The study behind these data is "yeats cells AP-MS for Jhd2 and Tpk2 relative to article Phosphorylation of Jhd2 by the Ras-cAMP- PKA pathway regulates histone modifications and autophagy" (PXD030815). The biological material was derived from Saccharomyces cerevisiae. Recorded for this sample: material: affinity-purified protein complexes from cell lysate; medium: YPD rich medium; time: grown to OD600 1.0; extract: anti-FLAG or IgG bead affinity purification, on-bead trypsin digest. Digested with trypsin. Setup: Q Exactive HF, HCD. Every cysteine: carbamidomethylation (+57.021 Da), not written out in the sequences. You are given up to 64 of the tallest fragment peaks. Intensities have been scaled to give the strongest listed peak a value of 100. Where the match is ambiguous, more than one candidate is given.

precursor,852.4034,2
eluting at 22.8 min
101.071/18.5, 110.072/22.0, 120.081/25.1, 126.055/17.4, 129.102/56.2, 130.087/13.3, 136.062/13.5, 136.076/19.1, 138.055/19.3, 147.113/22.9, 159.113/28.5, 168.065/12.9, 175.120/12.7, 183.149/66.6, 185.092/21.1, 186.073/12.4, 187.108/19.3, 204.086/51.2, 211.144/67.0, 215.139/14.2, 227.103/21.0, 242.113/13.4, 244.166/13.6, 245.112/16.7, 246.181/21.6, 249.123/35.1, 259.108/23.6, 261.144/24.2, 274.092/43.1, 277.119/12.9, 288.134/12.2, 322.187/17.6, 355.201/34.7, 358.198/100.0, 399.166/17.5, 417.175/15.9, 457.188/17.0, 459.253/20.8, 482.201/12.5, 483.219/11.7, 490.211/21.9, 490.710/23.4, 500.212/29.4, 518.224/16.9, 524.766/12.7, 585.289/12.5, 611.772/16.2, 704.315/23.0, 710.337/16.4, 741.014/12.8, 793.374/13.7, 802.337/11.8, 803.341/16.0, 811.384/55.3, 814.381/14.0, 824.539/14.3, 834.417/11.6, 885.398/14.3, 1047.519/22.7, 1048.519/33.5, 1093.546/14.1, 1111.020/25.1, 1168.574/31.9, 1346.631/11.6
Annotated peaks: 261.144 y2 +LE, 358.198 y3 +P, 459.253 y4 +T, 814.381 y7 +PEE, 1168.574 y10 +PEK, 277.119 b2 +EF, 1346.631 b12, 259.108 b2-H2O, 417.175 b4-H2O, 518.224 b5-H2O, 249.123 a2, 710.337 int(PEKPEE), 120.081 immonium F
Interpretation: EFGTTPEKPEETPLE - very likely, 85%
Modified residues: none
Monoisotopic mass: 1702.7938 Da
Matched intensity: 23%
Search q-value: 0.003
Protein's organism: Saccharomyces cerevisiae
Observed mass: 1702.792 Da
Termini: one end was not made by the enzyme